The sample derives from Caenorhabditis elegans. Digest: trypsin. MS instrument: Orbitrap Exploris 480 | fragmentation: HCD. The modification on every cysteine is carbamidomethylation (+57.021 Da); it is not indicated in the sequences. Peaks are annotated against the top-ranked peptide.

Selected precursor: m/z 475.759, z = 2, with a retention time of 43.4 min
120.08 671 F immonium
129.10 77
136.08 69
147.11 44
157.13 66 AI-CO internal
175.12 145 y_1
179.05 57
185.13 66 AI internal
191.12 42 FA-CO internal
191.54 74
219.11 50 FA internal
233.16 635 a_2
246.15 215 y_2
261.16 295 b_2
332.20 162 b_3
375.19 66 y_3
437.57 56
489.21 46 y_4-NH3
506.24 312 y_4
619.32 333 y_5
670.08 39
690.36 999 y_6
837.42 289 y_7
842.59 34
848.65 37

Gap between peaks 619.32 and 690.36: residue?
The spacing of 71.04 matches alanine (A), whose residue mass is 71.04.

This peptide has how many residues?
A total of 8 residues.

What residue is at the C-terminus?
Arginine (R)

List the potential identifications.
LFAIMEAR
Estimated confidence: near certain
Lower-ranked matches: none found

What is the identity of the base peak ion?
That peak, m/z 690.36, is y_6: the last 6 residues (AIMEAR), charge 1+.

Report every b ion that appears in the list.
b2 and b3.